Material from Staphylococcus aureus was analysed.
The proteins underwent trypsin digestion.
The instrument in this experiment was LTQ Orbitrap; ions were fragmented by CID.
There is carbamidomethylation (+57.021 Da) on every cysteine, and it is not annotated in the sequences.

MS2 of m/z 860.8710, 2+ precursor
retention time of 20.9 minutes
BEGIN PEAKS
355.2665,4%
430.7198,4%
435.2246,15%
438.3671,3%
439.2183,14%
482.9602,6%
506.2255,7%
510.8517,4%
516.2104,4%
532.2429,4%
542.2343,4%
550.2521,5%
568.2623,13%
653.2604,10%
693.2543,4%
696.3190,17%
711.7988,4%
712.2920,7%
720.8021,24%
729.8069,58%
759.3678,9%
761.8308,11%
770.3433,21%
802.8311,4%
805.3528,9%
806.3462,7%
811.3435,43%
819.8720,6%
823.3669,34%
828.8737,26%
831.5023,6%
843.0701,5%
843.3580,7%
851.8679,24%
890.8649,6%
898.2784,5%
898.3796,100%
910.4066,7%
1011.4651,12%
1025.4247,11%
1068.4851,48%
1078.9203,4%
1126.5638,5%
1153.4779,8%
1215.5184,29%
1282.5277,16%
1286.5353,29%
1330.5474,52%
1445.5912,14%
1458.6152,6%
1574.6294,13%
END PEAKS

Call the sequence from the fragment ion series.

The precursor m/z of 860.8710 at charge 2+ translates to a neutral mass of 1719.727 Da.

Beginning at water plus a proton (19.018), read the y ions from the C-terminus:
y ion 439.2183: +420.2005 = an unresolved gap
y ion 568.2623: +129.0440 = E
y ion 696.3190: +128.0567 = Q
y ion 811.3435: +115.0245 = D
y ion 898.3796: +87.0361 = S
y ion 1011.4651: +113.0855 = L/I
y ion 1068.4851: +57.0200 = G
y ion 1215.5184: +147.0333 = M(+15.99)
y ion 1330.5474: +115.0290 = D
y ion 1458.6152: +128.0678 = Q
From the end of the y ladder to the whole peptide (MH+): 262.12 = a gap (could be V + Y, in either order)

The b ions, taken from the N-terminus, build up from a proton (1.007):
b ion 506.2255: +505.2182 = an unresolved gap
b ion 653.2604: +147.0349 = M(+15.99)
b ion 823.3669: +170.1065 = a gap (could be A + V, or G + L/I, in either order)
b ion 910.4066: +87.0397 = S
b ion 1025.4247: +115.0181 = D
b ion 1153.4779: +128.0532 = Q
b ion 1282.5277: +129.0498 = E
b ion 1445.5912: +163.0635 = Y
b ion 1574.6294: +129.0382 = E
What is left from the last b ion to MH+ less water: 128.09 = K

From these steps alone: (262.12 Da)QDM(+15.99)GLSDQEYEK. L = Leu or Ile.

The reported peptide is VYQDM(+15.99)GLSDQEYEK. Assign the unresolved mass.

VY weighs 262.132, for the gap of 262.12.
Calculated mass 1719.730 Da; observed 1719.727 Da.

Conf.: 99%
Marked peaks:
y3 439.22
y4 568.26
y5 696.32
y6 811.34
y7 898.38
y8 1011.47
y9 1068.49
y10 1215.52
y11 1330.55
y12 1458.62
y12++ 729.81
b4 506.23
b5 653.26
b7 823.37
b8 910.41
b9 1025.42
b10 1153.48
b11 1282.53
b12 1445.59
b13 1574.63
y4-H2O 550.25
y12-H2O++ 720.80
y13-NH3++ 802.83
b6-NH3 693.25
b7-CH4SO 759.37
b7-H2O 805.35
b7-NH3 806.35
precursor-CH4SO++ 828.87
precursor-H2O++ 851.87